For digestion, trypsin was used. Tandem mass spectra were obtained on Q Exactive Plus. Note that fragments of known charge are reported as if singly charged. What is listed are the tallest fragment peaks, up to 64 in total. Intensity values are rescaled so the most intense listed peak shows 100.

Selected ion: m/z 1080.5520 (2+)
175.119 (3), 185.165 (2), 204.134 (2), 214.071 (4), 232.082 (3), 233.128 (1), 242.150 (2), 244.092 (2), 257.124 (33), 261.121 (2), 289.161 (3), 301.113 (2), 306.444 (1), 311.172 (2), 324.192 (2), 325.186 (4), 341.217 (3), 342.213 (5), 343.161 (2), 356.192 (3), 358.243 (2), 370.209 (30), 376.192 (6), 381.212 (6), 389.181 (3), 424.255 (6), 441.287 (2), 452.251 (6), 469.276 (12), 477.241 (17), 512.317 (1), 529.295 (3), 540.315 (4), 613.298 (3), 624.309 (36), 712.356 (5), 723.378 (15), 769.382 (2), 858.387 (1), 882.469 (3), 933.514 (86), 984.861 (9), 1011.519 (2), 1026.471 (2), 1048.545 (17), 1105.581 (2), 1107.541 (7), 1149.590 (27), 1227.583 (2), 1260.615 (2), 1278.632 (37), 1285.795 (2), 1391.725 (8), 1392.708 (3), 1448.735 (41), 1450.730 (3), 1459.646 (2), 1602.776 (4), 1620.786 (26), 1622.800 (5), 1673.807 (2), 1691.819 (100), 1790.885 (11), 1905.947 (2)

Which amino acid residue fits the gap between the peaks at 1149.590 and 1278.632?
The residue matching the gap of 129.042 is glutamate (E), residue mass 129.043.

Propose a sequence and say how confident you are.
#1 GAQLVAD(cam)GLETDPIVFTSNR | 0.90

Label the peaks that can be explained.
175.119 y1; 289.161 y2; 376.192 y3; 477.241 y4; 624.309 y5; 723.378 y6; 933.514 y8; 1048.545 y9; 1149.590 y10; 1278.632 y11; 1391.725 y12; 1448.735 y13; 1620.786 y14; 1691.819 y15; 1790.885 y16; 257.124 b3; 370.209 b4; 469.276 b5; 540.315 b6; 712.356 b7; 769.382 b8; 882.469 b9; 1011.519 b10; 1227.583 b12; 1260.615 y11-H2O; 1602.776 y14-H2O; 1673.807 y15-H2O; 452.251 b5-NH3; 342.213 a4; 512.317 a6; 242.150 internal QL; 244.092 internal AD(cam); 301.113 internal AD(cam)G; 341.217 internal QLV; 343.161 internal VAD(cam)

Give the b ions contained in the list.
b3, b4, b5, b6, b7, b8, b9, b10 and b12.